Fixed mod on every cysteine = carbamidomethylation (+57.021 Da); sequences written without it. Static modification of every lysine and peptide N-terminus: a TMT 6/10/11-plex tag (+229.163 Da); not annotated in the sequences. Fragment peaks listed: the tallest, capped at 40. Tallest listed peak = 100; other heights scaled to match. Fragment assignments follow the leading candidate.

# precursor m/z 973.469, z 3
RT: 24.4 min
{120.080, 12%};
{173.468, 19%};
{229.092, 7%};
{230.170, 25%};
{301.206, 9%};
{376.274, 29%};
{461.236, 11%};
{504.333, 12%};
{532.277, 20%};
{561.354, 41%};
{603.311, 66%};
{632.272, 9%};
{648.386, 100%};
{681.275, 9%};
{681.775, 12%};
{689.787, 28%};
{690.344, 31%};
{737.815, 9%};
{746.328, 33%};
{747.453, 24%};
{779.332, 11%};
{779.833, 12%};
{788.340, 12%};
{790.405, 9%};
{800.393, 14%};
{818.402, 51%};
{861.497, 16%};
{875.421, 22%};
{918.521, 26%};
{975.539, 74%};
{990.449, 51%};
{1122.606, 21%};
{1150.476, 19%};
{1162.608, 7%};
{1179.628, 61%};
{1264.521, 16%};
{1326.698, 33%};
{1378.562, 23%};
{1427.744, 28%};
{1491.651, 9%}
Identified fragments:
648.386 y4
975.539 y8
603.311 b4
1179.628 y10
818.402 b6
990.449 b8
561.354 y3
1326.698 y11
690.344 b5
376.274 y1
1427.744 y12
918.521 y7
230.170 whole tag
747.453 y5
1378.562 b11
875.421 b7
1122.606 y9
532.277 b3
1150.476 b9
1264.521 b10
861.497 y6
800.393 b6-H2O
504.333 y2
120.080 immonium F
461.236 b2
1491.651 b12
790.405 a6
301.206 b1
1162.608 y10-NH3
229.092 internal NN
Ranking:
1) ACAASQGDCNNLTFGFGGNVSGQK	high
PTMs: only the fixed ones
Formula: C116[13C]8H194N34[15N]2O41S2
Intensity explained: 85%
Cleavages seen: 23 of 23
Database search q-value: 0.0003
Observed mass: 2917.385 Da
Order not shown by the fragments: none

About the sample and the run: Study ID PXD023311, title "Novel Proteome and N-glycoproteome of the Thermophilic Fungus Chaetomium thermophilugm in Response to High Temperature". The biological material was derived from Thermochaetoides thermophila. The sample: strain: CGMCC 3.17990; material: mycelium; medium: CCM medium; time: 3 days growth; temperature: 30, 50 and 55 °C mixed in one TMT set; fraction: 11. Enzymatic digestion was performed using trypsin. Acquisition details: instrument Q Exactive Plus, fragmentation HCD.